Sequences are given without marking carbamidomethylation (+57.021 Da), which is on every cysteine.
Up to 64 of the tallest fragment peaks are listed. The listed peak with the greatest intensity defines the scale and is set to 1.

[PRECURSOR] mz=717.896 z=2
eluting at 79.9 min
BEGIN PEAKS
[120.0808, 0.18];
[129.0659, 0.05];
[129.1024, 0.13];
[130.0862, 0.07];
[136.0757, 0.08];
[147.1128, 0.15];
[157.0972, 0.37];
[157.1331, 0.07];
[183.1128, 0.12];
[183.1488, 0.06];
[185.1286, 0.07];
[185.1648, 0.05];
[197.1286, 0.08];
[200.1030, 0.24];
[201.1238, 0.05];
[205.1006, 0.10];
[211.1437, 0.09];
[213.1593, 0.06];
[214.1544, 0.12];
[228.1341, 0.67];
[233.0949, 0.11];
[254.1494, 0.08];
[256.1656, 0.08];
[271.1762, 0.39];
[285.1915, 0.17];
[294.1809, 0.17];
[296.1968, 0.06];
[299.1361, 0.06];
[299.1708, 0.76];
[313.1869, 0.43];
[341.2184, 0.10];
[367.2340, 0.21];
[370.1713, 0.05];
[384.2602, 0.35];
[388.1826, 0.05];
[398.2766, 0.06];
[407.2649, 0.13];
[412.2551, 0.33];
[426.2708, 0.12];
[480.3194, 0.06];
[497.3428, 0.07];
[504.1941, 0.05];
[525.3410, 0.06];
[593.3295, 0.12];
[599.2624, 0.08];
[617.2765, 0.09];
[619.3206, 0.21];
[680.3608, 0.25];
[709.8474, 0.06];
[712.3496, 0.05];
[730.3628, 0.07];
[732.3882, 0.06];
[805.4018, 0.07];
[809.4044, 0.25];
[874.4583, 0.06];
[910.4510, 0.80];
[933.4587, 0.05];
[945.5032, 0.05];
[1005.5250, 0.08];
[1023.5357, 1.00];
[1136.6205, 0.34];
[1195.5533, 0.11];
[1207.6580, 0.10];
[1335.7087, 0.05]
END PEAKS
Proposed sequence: VGAAILTESGEIFK, secure, 99%
Molecular formula: C65H107N15O21 | Calculated mass: 1433.7766 Da | Backbone bonds with an ion: 12 of 13 | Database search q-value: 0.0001 | From protein: Cytidine deaminase (GL50803_002101, A8B7B3) | Protein's organism: Giardia intestinalis | Neutral mass: 1433.777 Da | Residues whose order the peaks leave open: G10-E11
Fragment assignments: {"F immonium": 120.0808, "int GA": 129.0659, "a2": 129.1024, "y1-17": 130.0862, "y1": 147.1128, "b2": 157.0972, "int AI-28": 157.1331, "int AI": 185.1286, "int GAA": 200.1030, "b3": 228.1341, "int AAI": 256.1656, "a4": 271.1762, "y2": 294.1809, "b4": 299.1708, "int GAAI": 313.1869, "a5": 384.2602, "y3": 407.2649, "b5": 412.2551, "a6": 497.3428, "b6": 525.3410, "y5": 593.3295, "y6": 680.3608, "y7": 809.4044, "y8": 910.4510, "y9-18": 1005.5250, "y9": 1023.5357, "y10": 1136.6205, "y11": 1207.6580, "y13": 1335.7087}
Probable second peptide in the scan: QIFDQWPYSPR, charge 2, m/z 718.85; its peaks: y5 619.3206, y6 805.4018, y7 933.4587, y9 1195.5533

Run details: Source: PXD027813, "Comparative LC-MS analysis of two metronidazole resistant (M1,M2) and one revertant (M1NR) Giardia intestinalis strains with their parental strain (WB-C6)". Species of origin: Giardia lamblia ATCC 50803. Protein digestion was performed with trypsin. Mass spectrometer: Q Exactive Plus. Fragmentation method: HCD.